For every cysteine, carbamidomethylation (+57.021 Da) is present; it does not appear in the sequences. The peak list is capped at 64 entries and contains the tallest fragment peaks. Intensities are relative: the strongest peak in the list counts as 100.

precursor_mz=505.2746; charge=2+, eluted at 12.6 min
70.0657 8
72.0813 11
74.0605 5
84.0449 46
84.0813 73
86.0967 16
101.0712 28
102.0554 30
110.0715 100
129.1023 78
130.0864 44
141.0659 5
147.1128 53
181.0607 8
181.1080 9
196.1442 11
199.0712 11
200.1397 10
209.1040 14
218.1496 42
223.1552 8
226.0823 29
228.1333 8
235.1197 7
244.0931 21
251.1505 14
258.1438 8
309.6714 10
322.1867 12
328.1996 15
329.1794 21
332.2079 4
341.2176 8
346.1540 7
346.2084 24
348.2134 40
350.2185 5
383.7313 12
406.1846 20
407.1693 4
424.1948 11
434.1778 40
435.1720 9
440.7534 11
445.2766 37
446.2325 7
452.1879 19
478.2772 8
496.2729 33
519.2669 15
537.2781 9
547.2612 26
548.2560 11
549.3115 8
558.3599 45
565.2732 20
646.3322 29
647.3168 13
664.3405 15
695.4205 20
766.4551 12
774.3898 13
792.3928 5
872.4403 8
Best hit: ENAHLVQAK - 99%
Mods: none
Formula: C43H72N14O14
Calculated mass: 1008.5352 Da
Mass error: -0.6 ppm
Matched intensity: 87%
Protein's organism: Mytilus edulis
Neutral mass: 1008.535 Da
Labelled peaks:
72.08	imm. V
84.04	imm. E-H2O
84.08	imm. K-NH3
86.10	imm. L/I
101.07	imm. Q
102.06	a1
110.07	imm. H
129.10	y1-H2O
130.09	y1-NH3
147.11	y1
181.11	internal-AH-CO
200.14	y2-H2O
209.10	internal-AH
218.15	y2
223.16	internal-HL-CO
226.08	b2-H2O
228.13	internal-VQ
244.09	b2
251.15	internal-HL
322.19	internal-AHL
328.20	y3-H2O
329.18	y3-NH3
341.22	internal-LVQ
346.21	y3
348.21	y6^2
350.22	internal-HLV
383.73	y7^2
424.19	a4
434.18	b4-H2O
440.75	y8^2
445.28	y4
452.19	b4
478.28	internal-HLVQ
496.27	precursor-H2O^2
537.28	a5
547.26	b5-H2O
558.36	y5
565.27	b5
646.33	b6-H2O
647.32	b6-NH3
664.34	b6
695.42	y6
766.46	y7
774.39	b7-H2O
792.39	b7

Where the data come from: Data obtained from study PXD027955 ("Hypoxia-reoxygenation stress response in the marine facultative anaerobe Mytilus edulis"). The sample comes from Mytilus edulis. Recorded for this sample: material: digestive gland mitochondria; extract: phosphoprotein enrichment; treatment: hypoxia-reoxygenation (10 min anoxia, 15 min reoxygenation). Enzyme used for proteolysis: trypsin. For these measurements the instrument was Q Exactive.